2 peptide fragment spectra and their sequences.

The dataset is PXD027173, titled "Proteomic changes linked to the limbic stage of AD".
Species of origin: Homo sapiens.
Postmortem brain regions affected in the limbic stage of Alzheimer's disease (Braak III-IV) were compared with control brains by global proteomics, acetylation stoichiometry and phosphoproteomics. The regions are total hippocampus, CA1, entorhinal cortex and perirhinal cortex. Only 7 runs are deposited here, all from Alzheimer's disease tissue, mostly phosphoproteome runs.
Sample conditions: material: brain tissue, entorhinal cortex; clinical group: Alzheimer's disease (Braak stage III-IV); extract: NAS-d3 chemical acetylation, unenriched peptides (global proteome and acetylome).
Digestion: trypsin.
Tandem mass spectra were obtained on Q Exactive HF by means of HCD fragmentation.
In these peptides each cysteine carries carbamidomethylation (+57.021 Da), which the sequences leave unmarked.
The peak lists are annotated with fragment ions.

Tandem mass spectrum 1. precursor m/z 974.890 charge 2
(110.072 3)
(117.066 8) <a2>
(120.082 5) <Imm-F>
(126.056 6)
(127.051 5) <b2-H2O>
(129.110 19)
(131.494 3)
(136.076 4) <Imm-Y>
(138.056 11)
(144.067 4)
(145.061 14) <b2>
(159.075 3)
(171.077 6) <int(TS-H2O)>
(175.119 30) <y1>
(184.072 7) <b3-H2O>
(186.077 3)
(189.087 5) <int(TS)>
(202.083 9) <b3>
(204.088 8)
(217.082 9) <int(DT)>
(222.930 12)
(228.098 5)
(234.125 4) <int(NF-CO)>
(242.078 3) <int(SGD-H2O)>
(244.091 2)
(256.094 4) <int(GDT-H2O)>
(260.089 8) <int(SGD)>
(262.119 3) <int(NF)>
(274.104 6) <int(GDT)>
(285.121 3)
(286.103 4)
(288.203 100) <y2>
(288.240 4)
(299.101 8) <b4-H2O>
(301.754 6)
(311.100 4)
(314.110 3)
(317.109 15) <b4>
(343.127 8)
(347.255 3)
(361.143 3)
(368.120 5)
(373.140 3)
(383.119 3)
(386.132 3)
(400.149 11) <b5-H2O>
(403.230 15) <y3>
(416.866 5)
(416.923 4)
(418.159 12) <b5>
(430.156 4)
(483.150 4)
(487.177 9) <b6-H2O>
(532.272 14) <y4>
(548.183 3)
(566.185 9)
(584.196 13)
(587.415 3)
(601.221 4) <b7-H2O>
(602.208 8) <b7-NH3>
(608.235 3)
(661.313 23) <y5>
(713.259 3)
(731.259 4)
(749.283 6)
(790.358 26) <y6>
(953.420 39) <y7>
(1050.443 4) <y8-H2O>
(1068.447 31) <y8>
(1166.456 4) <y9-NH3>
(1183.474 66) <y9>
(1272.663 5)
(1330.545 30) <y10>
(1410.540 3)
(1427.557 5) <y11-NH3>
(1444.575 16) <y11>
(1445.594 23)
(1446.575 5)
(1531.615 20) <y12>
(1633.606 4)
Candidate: GSGDTSNFDDYEEEDIR (99%)
Share of listed intensity explained: 72% | Taxon: Homo sapiens

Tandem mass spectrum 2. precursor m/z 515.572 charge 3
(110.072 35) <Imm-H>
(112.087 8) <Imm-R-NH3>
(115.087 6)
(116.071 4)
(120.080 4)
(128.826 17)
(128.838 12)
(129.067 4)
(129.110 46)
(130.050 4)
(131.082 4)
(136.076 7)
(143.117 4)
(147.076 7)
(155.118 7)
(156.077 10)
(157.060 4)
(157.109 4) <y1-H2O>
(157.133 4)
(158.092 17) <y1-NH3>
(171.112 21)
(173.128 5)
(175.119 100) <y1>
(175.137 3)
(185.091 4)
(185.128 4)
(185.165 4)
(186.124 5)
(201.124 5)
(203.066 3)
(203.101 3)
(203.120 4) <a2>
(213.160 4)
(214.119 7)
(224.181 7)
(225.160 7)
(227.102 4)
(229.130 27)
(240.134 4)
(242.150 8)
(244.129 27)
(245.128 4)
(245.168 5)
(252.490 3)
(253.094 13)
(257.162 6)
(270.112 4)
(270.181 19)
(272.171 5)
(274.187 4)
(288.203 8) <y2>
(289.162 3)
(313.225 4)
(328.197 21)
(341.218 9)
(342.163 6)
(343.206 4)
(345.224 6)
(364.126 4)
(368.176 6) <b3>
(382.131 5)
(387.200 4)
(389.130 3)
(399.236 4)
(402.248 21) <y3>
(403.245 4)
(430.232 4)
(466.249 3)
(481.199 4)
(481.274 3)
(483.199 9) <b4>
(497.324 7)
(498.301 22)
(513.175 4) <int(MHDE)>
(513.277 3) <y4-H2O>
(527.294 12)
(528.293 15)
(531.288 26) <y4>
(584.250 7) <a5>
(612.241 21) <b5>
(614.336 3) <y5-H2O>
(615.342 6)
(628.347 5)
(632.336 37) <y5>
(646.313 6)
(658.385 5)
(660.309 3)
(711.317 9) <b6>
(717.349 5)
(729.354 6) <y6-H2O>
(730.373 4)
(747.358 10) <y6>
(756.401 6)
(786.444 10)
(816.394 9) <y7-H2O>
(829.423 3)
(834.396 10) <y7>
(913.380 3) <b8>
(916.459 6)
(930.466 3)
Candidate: VMHDEVSDTENIR (99%)
Share of listed intensity explained: 39% | Taxon: Homo sapiens